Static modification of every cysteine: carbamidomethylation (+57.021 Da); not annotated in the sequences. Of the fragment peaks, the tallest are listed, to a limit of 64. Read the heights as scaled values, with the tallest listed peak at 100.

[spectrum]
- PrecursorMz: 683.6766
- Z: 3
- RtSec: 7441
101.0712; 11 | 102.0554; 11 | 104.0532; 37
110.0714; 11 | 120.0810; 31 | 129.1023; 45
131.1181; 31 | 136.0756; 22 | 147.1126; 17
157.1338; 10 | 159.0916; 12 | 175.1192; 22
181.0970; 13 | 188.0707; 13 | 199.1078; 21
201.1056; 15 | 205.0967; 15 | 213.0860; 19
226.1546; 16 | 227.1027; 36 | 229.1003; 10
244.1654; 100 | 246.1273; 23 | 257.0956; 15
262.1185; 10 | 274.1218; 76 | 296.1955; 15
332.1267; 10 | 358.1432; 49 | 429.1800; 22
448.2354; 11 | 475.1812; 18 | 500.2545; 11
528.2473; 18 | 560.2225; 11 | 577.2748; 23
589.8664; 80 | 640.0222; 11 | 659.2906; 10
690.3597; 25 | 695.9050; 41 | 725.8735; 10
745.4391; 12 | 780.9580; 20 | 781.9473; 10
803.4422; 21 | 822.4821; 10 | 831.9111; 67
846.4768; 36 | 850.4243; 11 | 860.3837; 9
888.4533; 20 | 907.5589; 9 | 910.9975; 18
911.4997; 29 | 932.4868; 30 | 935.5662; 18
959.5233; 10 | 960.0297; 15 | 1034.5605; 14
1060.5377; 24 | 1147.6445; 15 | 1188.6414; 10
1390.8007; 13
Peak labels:
y1 +R 175.1192
y3 +CI 448.2354
y4 +E 577.2748
y5 +L 690.3597
y6 +L 803.4422
y7 +E 932.4868
y8 +Q 1060.5377
y9 +K 1188.6414
y11^2 +FD 725.8735
y13^2 +PD 831.9111
y14^2 +L 888.4533
b2 +LC 274.1218
a2 246.1273
internal-PDFD 475.1812
imm Q 101.0712
imm E 102.0554
imm F 120.0810
First choice: LCLPDFDKQELLECIR (confidence 99%)
Mods: only the fixed ones
Formula: C89H145N23O28S2
Theoretical neutral mass: 2048.0071 Da
Intensity explained: 30%
Backbone bonds with an ion: 11 of 15
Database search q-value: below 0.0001
Residues whose order the peaks leave open: L1-C2, P4-D5, F6-D7, C14-I15

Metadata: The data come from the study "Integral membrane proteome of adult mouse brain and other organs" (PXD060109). The sample originates from Mus musculus. Sample details: genotype: wild type; material: skeletal muscle; extract: integral membrane fraction (carbonate-extracted); time: adult. Digestion enzyme: trypsin.